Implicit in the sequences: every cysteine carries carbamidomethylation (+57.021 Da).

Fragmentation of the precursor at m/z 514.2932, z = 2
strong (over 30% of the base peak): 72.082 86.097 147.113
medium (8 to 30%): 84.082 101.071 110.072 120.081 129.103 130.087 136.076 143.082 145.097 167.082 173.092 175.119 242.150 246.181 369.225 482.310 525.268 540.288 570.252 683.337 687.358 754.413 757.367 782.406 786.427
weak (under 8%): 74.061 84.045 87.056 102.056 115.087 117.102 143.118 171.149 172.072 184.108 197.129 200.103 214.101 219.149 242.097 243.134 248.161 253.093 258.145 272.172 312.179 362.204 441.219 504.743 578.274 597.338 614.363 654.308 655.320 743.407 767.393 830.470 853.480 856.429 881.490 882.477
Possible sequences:
  AAVVFVEHR - fairly confident
PTMs: none
Precursor mass error: +10.5 ppm
Share of listed intensity explained: 33%
Precursor neutral mass: 1026.572 Da
Residues the ladder does not order: none
Interpreted peaks: [(175.119, "y1"), (312.179, "y2"), (441.219, "y3"), (540.288, "y4"), (687.358, "y5"), (786.427, "y6"), (143.082, "b2"), (242.150, "b3"), (115.087, "a2"), (72.082, "imm(V)"), (84.045, "imm(E-H2O)"), (102.056, "imm(E)"), (110.072, "imm(H)"), (120.081, "imm(F)")]
Further peaks fit a co-eluting peptide: QMLEYNTK (2+, m/z 513.75): y1 147.113, y2 248.161, y3 362.204, y4 525.268, y5 654.308, y6 767.393

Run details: The digest was prepared with trypsin. Peptides were fragmented with HCD.